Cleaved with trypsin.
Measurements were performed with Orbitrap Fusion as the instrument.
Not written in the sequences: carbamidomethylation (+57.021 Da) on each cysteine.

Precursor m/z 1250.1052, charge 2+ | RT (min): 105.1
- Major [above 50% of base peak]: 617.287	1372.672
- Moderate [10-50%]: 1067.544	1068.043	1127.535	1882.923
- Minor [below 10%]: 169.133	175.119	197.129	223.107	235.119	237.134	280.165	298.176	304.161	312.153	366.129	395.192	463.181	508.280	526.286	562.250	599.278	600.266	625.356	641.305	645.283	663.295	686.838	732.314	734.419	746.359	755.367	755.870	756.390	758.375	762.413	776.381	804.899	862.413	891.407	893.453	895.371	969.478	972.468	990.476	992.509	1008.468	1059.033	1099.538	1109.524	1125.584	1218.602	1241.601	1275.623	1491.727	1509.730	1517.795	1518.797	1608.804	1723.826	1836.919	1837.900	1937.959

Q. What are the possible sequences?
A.
1. SYDPVTIDVHPGPLLYDPSEER, firm, 99%

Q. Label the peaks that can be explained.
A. 175.119: y(1), 304.161: y(2), 617.287: y(5), 732.314: y(6), 895.371: y(7), 1008.468: y(8), 1218.602: y(10), 1275.623: y(11), 1372.672: y(12), 686.838: y(12)²⁺, 1509.730: y(13), 755.367: y(13)²⁺, 1608.804: y(14), 804.899: y(14)²⁺, 1723.826: y(15), 862.413: y(15)²⁺, 1836.919: y(16), 1937.959: y(17), 969.478: y(17)²⁺, 1067.544: y(19)²⁺, 366.129: b(3), 463.181: b(4), 562.250: b(5), 663.295: b(6), 776.381: b(7), 891.407: b(8), 990.476: b(9), 1127.535: b(10), 641.305: b(12)²⁺, 1491.727: b(14), 1882.923: b(17), 599.278: y(5)-H2O, 600.266: y(5)-NH3, 746.359: y(13)-H2O²⁺, 1059.033: y(19)-NH3²⁺, 645.283: b(6)-H2O, 758.375: b(7)-H2O, 972.468: b(9)-H2O, 1109.524: b(10)-H2O, 223.107: a(2), 1099.538: a(10), 1241.601: precursor-NH3²⁺, 169.133: int(PV-CO), 197.129: int(PV), 235.119: int(HP), 237.134: int(VH), 280.165: int(PVT-H2O), 298.176: int(PVT), 312.153: int(DPV), 526.286: int(PVTID), 625.356: int(PVTIDV), 755.870: y(13)²⁺ isotope, 1068.043: y(19)²⁺ isotope

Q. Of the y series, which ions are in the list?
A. y1, y2, y5, y6, y7, y8, y10, y11, y12, y13, y14, y15, y16, y17 and y19.